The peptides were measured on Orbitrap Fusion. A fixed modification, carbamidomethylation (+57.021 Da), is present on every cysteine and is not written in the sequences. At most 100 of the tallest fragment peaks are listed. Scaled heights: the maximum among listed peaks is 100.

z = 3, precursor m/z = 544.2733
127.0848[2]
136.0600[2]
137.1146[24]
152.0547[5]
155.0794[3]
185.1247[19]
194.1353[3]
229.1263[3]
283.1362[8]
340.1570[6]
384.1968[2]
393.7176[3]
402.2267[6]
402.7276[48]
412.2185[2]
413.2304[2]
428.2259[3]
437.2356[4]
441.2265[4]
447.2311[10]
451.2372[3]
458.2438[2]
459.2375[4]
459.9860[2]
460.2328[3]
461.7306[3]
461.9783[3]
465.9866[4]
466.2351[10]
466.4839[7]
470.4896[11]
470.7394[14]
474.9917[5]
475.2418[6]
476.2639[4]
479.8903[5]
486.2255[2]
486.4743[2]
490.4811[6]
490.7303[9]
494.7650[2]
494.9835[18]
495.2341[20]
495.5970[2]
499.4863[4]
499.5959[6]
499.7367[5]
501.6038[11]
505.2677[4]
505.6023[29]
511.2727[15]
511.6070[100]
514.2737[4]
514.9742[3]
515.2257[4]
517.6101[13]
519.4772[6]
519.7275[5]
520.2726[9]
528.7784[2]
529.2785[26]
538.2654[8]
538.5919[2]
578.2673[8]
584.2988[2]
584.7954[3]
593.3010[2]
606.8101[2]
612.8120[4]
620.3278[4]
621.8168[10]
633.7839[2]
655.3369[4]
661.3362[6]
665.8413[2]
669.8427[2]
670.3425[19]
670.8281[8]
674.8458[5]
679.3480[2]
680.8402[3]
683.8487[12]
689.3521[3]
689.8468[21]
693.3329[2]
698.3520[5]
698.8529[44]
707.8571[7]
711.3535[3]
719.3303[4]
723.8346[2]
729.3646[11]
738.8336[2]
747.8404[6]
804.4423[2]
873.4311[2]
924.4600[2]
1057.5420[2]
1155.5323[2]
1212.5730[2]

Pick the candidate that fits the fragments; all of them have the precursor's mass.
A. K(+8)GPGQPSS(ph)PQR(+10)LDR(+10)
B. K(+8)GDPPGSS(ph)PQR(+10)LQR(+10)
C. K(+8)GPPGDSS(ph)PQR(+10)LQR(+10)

A - K(+8)GPGQPSS(ph)PQR(+10)LDR(+10). Matched b and y ions per candidate: 12 for A, 5 for B and 6 for C.

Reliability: firm, 99%
Fragment assignments:
| m/z | ion |
|---|---|
| 127.0848 | GP-CO internal |
| 155.0794 | GP internal |
| 185.1247 | y1 |
| 194.1353 | b2 |
| 283.1362 | PGQ internal |
| 340.1570 | GPGQ internal |
| 402.7276 | y6²⁺ |
| 413.2304 | y3 |
| 437.2356 | y7-H3PO4²⁺ |
| 459.2375 | b5-NH3 |
| 476.2639 | b5 |
| 479.8903 | y12³⁺ |
| 486.2255 | y7²⁺ |
| 511.6070 | prec-H3PO4³⁺ |
| 529.2785 | y9-H3PO4²⁺ |
| 538.2654 | prec-H2O³⁺ |
| 538.5919 | prec-NH3³⁺ |
| 578.2673 | y9²⁺ |
| 620.3278 | PQR(+10)LD internal |
| 621.8168 | y11-H3PO4²⁺ |
| 633.7839 | y10-NH3²⁺ |
| 670.3425 | y12-H3PO4²⁺ |
| 674.8458 | b13-H3PO4²⁺ |
| 698.8529 | y13-H3PO4²⁺ |
| 719.3303 | y12²⁺ |
| 723.8346 | b13²⁺ |
| 729.3646 | b8-H3PO4 |
| 738.8336 | y13-H2O²⁺ |
| 747.8404 | y13²⁺ |
| 804.4423 | y6 |
| 1057.5420 | y9-H3PO4 |
| 1155.5323 | y9 |